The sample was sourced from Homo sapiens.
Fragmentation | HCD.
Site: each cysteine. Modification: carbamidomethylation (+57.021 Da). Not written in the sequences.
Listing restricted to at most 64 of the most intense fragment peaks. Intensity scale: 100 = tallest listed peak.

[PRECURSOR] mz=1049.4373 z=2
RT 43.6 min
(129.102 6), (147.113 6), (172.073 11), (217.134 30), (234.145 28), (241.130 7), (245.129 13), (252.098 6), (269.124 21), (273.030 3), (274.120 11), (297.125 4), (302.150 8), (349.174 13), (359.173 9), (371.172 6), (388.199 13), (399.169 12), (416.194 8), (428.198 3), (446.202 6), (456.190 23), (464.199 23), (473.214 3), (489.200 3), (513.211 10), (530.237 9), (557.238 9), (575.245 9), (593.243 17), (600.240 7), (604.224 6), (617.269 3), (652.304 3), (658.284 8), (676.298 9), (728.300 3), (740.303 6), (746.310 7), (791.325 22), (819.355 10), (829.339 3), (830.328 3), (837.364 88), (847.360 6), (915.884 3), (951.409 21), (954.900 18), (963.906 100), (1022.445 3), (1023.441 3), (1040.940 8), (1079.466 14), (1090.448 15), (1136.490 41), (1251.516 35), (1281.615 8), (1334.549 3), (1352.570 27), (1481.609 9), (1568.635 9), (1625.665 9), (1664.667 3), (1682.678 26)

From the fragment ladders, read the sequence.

The precursor is at m/z 1049.4373, its charge is 2+, and its neutral mass is 2096.860 Da.

With water plus a proton (19.018) as the starting point, the y ladder from the C-terminus reads:
y1 147.113: +128.095 = K
y2 234.145: +87.032 = S
y3 349.174: +115.029 = D
y4 464.199: +115.025 = D
y5 593.243: +129.044 = E
y7 837.364: +244.121 = possibly F + P, or L/I + M (order not shown)
y8 951.409: +114.045 = N
y9 1022.445: +71.036 = A
y10 1079.466: +57.021 = G
y11 1136.490: +57.024 = G
y12 1251.516: +115.026 = a mass that would fit D
y13 1352.570: +101.054 = T
y14 1481.609: +129.039 = E
y15 1568.635: +87.026 = S
y16 1625.665: +57.030 = G
y17 1682.678: +57.013 = G
Delta mass, final y ion to intact peptide (MH+): 415.19 = an unresolved gap

The b series is read from the N-terminus and starts from a proton (1.007):
b2 172.073: +171.066 = possibly G + N (order not shown)
b3 269.124: +97.051 = P
b4 416.194: +147.070 = F
b5 473.214: +57.020 = G
b6 530.237: +57.023 = G
b7 617.269: +87.032 = S
b8 746.310: +129.041 = E
b9 847.360: +101.050 = T

Result: <171.066>PFGGSET<115.026>GGAN<244.121>EDDSK, incomplete where a mass is shown.

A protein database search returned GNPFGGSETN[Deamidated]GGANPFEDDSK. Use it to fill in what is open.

- GN: calculated 171.064, observed 171.066
- N[Deamidated]: calculated 115.027, observed 115.026
- PF: calculated 244.121, observed 244.121
The whole peptide comes to 2096.856 Da, against 2096.860 measured.

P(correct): 99%
Labelled peaks:
129.102: y1-H2O
147.113: y1
172.073: b2
217.134: int PF-CO
234.145: y2
241.130: a3
245.129: int PF
252.098: b3-NH3
269.124: b3
302.150: int PFG
349.174: y3
359.173: int NPF
388.199: a4
399.169: b4-NH3
416.194: b4
446.202: int PFGGS
456.190: b5-NH3
464.199: y4
473.214: b5
489.200: int PFED
513.211: b6-NH3
530.237: b6
575.245: int PFGGSE
593.243: y5
600.240: b7-NH3
604.224: int PFEDD
617.269: b7
728.300: b8-H2O
746.310: b8
819.355: y7-H2O
830.328: b9-NH3
837.364: y7
847.360: b9
951.409: y8
954.900: y19-H2O²⁺
963.906: y19²⁺
1022.445: y9
1023.441: y9 isotope
1079.466: y10
1136.490: y11
1251.516: y12
1334.549: y13-H2O
1352.570: y13
1481.609: y14
1568.635: y15
1625.665: y16
1664.667: y17-H2O
1682.678: y17